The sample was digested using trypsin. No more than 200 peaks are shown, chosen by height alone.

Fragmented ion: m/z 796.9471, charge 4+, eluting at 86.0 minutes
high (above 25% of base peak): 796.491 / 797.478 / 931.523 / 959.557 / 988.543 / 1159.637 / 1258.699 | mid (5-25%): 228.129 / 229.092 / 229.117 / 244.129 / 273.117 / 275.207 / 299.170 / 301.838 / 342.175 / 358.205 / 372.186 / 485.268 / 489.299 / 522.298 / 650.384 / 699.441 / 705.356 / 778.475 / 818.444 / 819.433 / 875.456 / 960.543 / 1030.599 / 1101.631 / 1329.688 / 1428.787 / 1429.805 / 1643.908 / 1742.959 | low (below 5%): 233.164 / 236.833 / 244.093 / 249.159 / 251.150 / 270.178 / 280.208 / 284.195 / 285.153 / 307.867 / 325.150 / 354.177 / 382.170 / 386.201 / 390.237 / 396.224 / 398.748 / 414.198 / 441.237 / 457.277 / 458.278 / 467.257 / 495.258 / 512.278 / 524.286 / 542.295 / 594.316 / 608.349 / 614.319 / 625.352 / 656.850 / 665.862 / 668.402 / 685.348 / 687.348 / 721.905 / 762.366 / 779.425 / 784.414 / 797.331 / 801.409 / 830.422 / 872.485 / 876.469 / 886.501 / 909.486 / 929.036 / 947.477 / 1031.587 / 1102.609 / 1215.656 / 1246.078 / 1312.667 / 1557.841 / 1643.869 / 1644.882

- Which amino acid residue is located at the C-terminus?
  Lysine (K).

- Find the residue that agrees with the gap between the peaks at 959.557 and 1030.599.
  That is a gap of 71.042, so it matches alanine (A) (residue mass 71.037).

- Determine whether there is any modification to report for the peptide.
  The answer is no.

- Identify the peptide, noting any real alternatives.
  LGQDKYLLGLNNLVSQGIVEAYPPLVDKK 99%

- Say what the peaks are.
  229.092 (internal NN), 229.117 (internal VE), 244.093 (internal QD), 244.129 (internal DK), 273.117 (internal SQG), 275.207 (y2), 284.195 (internal LLG), 285.153 (internal GLN), 299.170 (b3), 342.175 (internal LNN), 372.186 (internal QDK), 386.201 (a4), 390.237 (y3), 398.748 (y7++), 414.198 (b4), 489.299 (y4), 524.286 (b5-H2O), 542.295 (b5), 608.349 (b11++), 650.384 (internal PPLVDK), 656.850 (b12-NH3++), 687.348 (b6-H2O), 699.441 (y6), 705.356 (b6), 721.905 (b13++), 778.475 (y7-H2O), 801.409 (b7-NH3), 818.444 (b7), 931.523 (b8), 959.557 (y8), 988.543 (b9), 1030.599 (y9), 1101.631 (b10), 1159.637 (y10), 1215.656 (b11), 1258.699 (y11), 1312.667 (b12-NH3), 1428.787 (y13), 1643.908 (y15), 1742.959 (y16)

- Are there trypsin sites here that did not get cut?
  Uncut after K5 and K28; total 2.

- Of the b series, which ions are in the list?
  b3, b4, b5, b6, b7, b8, b9, b10, b11 and b13.